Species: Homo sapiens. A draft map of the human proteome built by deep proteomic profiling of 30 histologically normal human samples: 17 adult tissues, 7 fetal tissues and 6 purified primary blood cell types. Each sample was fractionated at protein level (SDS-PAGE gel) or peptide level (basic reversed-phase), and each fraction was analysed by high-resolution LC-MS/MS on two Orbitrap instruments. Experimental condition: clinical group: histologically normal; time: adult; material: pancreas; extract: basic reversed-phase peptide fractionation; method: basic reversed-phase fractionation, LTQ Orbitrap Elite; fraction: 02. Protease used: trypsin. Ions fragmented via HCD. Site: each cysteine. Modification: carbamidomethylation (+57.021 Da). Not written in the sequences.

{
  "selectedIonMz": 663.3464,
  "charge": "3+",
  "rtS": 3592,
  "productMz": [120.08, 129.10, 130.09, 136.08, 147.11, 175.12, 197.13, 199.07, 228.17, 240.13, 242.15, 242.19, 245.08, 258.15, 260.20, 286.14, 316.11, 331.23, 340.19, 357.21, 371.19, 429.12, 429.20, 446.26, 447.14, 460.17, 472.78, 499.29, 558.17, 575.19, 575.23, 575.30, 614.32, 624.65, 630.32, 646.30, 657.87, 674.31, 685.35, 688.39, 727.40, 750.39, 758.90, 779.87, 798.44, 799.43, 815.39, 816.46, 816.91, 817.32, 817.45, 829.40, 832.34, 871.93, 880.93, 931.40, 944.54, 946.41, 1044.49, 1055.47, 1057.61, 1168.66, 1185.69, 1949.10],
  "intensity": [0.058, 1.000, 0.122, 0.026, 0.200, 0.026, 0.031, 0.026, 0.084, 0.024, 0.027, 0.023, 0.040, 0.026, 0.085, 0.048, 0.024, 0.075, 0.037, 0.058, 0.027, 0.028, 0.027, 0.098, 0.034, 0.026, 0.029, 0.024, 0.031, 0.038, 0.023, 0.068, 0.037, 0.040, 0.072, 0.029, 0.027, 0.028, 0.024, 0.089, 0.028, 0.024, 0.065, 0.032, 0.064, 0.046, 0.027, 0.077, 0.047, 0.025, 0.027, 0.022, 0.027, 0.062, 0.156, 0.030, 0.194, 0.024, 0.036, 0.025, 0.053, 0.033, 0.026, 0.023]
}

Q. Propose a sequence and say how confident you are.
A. VKEDSDEQIKQLEDALK
Conf.: firm

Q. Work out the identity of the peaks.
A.
129.10 y1-H2O
130.09 y1-NH3
147.11 y1
228.17 b2
240.13 KE-H2O internal
242.15 QI internal
242.19 y2-H2O
245.08 ED internal
258.15 KE internal
260.20 y2
316.11 EDA internal
331.23 y3
340.19 b3-NH3
357.21 b3
371.19 EQI internal
429.20 LEDA internal
446.26 y4
447.14 EDSD internal
460.17 SDEQ internal
472.78 y8^2+
499.29 EQIK internal
575.30 y5
630.32 y16^3+
657.87 y11^2+
674.31 b6
688.39 y6
750.39 y13-NH3^2+
758.90 y13^2+
798.44 y7-H2O
799.43 y7-NH3
829.40 b14^2+
871.93 y15-H2O^2+
880.93 y15^2+
931.40 b8
944.54 y8
1044.49 b9
1168.66 y10-NH3
1185.69 y10